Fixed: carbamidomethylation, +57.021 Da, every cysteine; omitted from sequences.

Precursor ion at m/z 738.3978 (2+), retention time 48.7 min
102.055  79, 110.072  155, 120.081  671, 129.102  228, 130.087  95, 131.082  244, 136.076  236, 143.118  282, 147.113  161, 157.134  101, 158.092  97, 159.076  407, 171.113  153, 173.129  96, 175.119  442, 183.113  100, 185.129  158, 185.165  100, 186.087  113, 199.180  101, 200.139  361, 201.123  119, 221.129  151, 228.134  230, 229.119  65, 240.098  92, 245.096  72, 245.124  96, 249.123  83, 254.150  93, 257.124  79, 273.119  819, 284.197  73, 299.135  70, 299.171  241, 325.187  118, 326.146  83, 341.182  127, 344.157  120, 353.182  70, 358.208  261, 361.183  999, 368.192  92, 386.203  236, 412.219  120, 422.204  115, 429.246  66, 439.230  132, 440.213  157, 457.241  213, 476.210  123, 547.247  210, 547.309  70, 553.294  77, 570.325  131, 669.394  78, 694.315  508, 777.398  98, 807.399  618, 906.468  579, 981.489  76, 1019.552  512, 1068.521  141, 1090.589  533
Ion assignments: {"y1": 175.119, "y3": 361.183, "y4": 476.210, "y5": 547.247, "y6": 694.315, "y7": 807.399, "y8": 906.468, "y9": 1019.552, "y10": 1090.589, "b2": 159.076, "b3": 273.119, "b4": 386.203, "b5": 457.241, "b6": 570.325, "b7": 669.394, "y1-NH3": 158.092, "y3-NH3": 344.157, "b4-H2O": 368.192, "b5-H2O": 439.230, "b5-NH3": 440.213, "b6-NH3": 553.294, "a2": 131.082, "a3": 245.124, "a4": 358.208, "a5": 429.246, "int IA-CO": 157.134, "int IA": 185.129, "int AN": 186.087, "int NI-CO": 200.139, "int NI": 228.134, "int ALV": 284.197, "int ANI": 299.171, "immonium E": 102.055, "immonium F": 120.081}
Peptide: SANIALVLFADGER
Posterior probability: 99%
Error: +2.1 ppm; Share of listed intensity explained: 73%; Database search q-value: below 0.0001; Protein: Large ribosomal subunit protein uL2 (rplB, B6EPS8); Precursor neutral mass: 1474.781 Da

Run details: organism=Aliivibrio salmonicida LFI1238. Sample conditions: strain: LFI1238; medium: minimal medium with 1% beta-chitin as sole carbon source; time: mid-exponential phase. The proteins had been digested by trypsin. Acquisition details: instrument Q Exactive, fragmentation HCD.